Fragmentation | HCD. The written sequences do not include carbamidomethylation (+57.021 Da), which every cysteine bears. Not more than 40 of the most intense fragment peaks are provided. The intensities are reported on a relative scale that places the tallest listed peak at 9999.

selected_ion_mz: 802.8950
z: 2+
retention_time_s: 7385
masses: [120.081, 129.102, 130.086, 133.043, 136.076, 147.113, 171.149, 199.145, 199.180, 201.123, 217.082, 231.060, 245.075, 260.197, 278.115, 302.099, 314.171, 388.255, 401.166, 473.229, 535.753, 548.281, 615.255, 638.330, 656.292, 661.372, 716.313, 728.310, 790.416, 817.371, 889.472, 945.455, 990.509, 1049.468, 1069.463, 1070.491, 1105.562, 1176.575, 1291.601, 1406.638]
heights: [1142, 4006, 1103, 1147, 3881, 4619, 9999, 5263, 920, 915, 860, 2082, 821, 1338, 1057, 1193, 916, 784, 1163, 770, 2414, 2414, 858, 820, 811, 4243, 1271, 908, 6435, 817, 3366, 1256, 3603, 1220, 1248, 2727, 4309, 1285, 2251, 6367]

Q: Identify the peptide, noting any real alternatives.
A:
- VVDDADTVELCGALK - very strong

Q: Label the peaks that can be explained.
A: 129.102 is y(1)-H2O+, 130.086 is y(1)-NH3+, 133.043 is imm. C(cam), 147.113 is y(1)+, 171.149 is a(2)+, 199.145 is b(2)+, 201.123 is internal-TV, 217.082 is internal-DT, 231.060 is internal-DD, 260.197 is y(2)+, 302.099 is internal-DDA, 314.171 is b(3)+, 388.255 is y(4)+, 401.166 is internal-VDDA, 548.281 is y(5)+, 615.255 is b(6)+, 661.372 is y(6)+, 716.313 is b(7)+, 790.416 is y(7)+, 889.472 is y(8)+, 1105.562 is y(10)+, 1176.575 is y(11)+, 1291.601 is y(12)+, 1406.638 is y(13)+

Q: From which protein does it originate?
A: Glycerol-3-phosphate dehydrogenase 1-like protein (GPD1L, Q8N335), residues 192 to 206.

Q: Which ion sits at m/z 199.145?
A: m/z 199.145, ion b(2)+, the first 2 residues (VV), charge 1+.

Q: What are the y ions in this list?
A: y1, y2, y4, y5, y6, y7, y8, y10, y11, y12 and y13.

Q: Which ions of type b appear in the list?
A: b2, b3, b6 and b7.